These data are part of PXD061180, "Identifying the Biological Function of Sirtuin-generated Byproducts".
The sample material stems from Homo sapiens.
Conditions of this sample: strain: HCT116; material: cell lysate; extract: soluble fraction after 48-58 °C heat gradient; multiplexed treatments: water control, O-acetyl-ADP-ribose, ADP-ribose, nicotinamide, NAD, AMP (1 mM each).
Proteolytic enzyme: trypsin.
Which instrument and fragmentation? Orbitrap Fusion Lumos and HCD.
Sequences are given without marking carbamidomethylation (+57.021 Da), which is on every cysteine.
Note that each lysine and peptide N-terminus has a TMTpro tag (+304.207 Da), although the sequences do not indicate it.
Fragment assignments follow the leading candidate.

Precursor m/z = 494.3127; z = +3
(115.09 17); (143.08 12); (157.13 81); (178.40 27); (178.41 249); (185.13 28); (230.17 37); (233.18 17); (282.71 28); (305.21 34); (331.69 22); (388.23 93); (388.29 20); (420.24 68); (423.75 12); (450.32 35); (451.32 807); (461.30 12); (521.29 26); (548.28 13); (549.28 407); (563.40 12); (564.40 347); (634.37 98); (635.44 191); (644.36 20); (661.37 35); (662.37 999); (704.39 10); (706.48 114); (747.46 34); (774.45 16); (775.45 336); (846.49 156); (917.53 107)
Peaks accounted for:
| m/z | ion |
|---|---|
| 451.32 | y1 |
| 564.40 | y2 |
| 282.71 | y2^2 |
| 635.44 | y3 |
| 706.48 | y4 |
| 420.24 | b1 |
| 549.28 | b2 |
| 662.37 | b3 |
| 775.45 | b4 |
| 846.49 | b5 |
| 917.53 | b6 |
| 644.36 | b3-H2O |
| 521.29 | a2 |
| 634.37 | a3 |
| 747.46 | a4 |
| 115.09 | AA-CO internal |
| 143.08 | AA internal |
| 157.13 | LA-CO internal |
| 185.13 | LA internal |
| 305.21 | tag ion |
Match: DELLAAIK, confident
Theoretical neutral mass: 1479.9158 Da; Mass error: +0.3 ppm; Share of listed intensity explained: 87%; Cleavages seen: 7 of 7; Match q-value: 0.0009; Source protein: Collagen alpha-1(XII) chain (COL12A1, Q99715); Protein positions: 201-208; Precursor neutral mass: 1479.916 Da; Residues whose order the peaks leave open: none